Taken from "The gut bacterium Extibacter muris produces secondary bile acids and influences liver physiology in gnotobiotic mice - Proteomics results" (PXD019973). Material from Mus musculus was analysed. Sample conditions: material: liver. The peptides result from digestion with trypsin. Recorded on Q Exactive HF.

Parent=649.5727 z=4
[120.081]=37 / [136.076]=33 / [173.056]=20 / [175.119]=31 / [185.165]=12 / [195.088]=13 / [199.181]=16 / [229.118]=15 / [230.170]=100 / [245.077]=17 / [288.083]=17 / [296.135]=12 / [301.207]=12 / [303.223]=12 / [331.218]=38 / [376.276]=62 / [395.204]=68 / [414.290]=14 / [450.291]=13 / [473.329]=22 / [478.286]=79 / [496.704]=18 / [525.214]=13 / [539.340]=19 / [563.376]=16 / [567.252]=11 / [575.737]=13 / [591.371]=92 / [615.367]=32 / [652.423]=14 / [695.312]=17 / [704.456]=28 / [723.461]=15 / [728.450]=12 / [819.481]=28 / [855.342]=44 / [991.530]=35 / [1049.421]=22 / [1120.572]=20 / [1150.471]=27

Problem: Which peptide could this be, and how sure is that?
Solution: (tmt)-TFLLDGDEVIITGHC(cam)QGDGYR, 0.99

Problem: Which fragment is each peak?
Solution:
ion	m/z
immonium F	120.08
immonium Y	136.08
internal DG	173.06
y1	175.12
internal GH	195.09
internal LD	229.12
intact tag	230.17
internal DE	245.08
internal DGD	288.08
internal TGH	296.14
a1	303.22
b1	331.22
y3	395.20
a2	450.29
b2	478.29
y8^2	496.70
y9^2	525.21
a3	563.38
y5	567.25
y10^2	575.74
b3	591.37
y6	695.31
b4	704.46
b5	819.48
y7	855.34
b7	991.53
y9	1049.42
b8	1120.57
y10	1150.47